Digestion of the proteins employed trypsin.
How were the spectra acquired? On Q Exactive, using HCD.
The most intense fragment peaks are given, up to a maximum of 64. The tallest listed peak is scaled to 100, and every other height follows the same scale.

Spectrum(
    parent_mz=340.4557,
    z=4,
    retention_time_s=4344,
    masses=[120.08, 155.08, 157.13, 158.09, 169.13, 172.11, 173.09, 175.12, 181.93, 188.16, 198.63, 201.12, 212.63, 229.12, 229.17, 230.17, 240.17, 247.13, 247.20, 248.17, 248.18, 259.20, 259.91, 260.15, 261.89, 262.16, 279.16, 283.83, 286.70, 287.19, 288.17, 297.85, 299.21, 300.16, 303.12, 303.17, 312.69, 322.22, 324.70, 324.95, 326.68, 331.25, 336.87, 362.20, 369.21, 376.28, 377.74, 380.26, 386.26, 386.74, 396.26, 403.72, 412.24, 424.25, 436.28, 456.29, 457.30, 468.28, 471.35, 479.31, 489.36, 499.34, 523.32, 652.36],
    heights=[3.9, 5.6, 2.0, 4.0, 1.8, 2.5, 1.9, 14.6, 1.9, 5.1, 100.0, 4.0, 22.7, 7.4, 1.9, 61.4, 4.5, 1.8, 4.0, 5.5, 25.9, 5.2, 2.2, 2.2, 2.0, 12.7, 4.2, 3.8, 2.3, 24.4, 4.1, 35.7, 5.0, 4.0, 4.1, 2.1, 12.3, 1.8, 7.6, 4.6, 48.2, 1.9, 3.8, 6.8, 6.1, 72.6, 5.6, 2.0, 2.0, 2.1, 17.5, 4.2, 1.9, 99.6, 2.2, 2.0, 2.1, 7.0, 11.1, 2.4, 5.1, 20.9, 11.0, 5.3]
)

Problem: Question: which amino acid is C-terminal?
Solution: Lysine, i.e. K.

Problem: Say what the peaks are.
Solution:
y1 376.28
y2 489.36
b1 287.19
b2 424.25
b2++ 212.63
b3 523.32
b3++ 262.16
b4 652.36
b4++ 326.68
b5++ 362.20
y2-H2O 471.35
a1 259.20
a2 396.26
int. VE-CO 201.12
int. VE 229.12
int. VEA 300.16
intact tag 230.17

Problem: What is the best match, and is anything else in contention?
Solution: [TMT6plex]-GHVEAM[Oxidation]LK[TMT6plex] (90%)

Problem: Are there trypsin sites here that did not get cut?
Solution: No missed cleavages.

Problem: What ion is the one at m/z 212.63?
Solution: That's b2++ at m/z 212.63, in other words the first 2 residues (GH), charge 2+.

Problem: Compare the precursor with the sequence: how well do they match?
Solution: The theoretical m/z is 340.4521, which gives an error of +10.5 ppm.